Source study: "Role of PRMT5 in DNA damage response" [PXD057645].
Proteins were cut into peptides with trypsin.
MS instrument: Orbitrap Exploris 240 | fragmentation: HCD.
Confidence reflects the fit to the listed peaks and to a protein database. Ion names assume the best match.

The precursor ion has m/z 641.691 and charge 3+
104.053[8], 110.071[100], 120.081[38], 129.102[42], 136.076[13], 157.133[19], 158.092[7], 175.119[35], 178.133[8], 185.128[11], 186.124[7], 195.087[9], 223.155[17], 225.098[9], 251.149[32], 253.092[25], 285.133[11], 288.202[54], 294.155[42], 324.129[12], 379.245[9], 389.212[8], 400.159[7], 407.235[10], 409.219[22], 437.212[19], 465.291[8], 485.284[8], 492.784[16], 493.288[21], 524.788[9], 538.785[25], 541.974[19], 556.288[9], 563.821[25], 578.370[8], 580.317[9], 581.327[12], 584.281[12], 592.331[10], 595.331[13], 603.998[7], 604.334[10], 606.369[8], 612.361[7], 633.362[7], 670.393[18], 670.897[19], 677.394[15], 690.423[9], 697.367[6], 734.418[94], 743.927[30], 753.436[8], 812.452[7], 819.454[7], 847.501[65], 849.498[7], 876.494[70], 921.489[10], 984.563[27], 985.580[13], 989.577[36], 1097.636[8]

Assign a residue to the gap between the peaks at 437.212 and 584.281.
The peaks are 147.069 apart, matching phenylalanine (F) with residue mass 147.068.

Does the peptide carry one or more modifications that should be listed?
No modifications to list.

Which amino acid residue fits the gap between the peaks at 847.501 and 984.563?
With a residue mass of 137.059, histidine (H) matches the gap of 137.062.

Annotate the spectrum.
y1 +R 175.12; y2 +I 288.20; y5 +FIE 677.39; y6 +G 734.42; y7 +L 847.50; y8 +H 984.56; y8(2+) 492.78; y9 +L 1097.64; y12(2+) +GGK 670.39; y13(2+) +F 743.93; y14(2+) +H 812.45; y14(3+) 541.97; y15(3+) +D 580.32; y16(3+) +A 604.00; b2 +LA 185.13; b4 +DH 437.21; b5 +F 584.28; b10(2+) 538.79; b11(2+) +L 595.33; b13(2+) +GF 697.37; y1-NH3 158.09; y11-NH3(2+) 633.36; b9-H2O 921.49; a2 157.13; a4 409.22; a5 556.29; int(GK) 186.12; int(LH-CO) 223.16; int(DH-CO) 225.10; int(LH) 251.15; int(DH) 253.09; int(HF) 285.13; int(ADH) 324.13; int(KLH) 379.25; int(DHF) 400.16; imm. H 110.07; imm. F 120.08; y16(3+) iso1 604.33; y12(2+) iso1 670.90

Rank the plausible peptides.
LADHFGGKLHLGFIEIR, 99%